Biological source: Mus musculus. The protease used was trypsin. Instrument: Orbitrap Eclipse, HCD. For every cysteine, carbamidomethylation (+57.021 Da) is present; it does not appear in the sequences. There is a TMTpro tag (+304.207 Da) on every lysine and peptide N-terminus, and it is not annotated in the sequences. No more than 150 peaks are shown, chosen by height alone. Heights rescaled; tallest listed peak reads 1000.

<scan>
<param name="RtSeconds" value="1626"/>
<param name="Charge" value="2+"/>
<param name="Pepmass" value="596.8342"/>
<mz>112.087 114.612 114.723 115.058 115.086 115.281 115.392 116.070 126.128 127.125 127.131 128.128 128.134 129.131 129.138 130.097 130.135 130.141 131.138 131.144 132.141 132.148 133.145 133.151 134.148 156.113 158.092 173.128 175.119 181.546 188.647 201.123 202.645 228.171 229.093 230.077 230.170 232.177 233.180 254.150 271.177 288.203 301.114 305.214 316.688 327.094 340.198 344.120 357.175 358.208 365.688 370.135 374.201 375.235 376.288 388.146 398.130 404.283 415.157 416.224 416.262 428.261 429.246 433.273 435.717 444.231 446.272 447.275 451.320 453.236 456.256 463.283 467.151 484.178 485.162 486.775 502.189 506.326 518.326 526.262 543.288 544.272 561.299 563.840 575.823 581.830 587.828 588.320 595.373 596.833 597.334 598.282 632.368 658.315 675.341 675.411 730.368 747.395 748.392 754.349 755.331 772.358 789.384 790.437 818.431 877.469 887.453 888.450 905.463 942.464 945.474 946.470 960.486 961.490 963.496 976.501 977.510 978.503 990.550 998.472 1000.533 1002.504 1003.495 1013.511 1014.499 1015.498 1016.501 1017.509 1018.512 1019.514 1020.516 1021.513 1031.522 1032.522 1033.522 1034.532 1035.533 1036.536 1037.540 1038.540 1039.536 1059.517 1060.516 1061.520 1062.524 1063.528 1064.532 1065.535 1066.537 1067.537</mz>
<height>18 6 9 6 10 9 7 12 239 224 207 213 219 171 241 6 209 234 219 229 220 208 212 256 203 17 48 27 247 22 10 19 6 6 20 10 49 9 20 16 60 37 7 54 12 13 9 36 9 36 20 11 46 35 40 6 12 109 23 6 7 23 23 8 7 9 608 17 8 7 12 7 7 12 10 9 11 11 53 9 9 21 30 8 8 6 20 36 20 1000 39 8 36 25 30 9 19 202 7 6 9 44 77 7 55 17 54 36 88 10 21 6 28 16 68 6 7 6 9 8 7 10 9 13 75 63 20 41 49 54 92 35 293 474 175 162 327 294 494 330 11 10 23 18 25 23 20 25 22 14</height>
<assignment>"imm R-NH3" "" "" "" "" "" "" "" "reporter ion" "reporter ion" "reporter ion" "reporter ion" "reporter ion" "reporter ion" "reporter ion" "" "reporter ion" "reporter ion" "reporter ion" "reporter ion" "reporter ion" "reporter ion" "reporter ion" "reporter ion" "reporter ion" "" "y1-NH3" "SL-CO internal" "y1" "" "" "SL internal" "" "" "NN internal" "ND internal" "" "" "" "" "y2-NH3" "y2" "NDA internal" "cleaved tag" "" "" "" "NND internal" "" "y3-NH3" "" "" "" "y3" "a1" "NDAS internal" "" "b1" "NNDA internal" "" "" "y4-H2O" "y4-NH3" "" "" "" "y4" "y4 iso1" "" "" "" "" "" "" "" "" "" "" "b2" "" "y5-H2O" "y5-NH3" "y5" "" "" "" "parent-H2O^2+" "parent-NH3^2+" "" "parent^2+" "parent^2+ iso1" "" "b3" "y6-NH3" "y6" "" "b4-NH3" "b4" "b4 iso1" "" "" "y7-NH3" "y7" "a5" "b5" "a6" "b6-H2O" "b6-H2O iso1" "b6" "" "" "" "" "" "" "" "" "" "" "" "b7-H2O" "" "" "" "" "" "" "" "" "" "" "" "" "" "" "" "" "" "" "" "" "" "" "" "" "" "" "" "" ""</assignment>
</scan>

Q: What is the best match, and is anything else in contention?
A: {"VNNDASLR": "very strong"}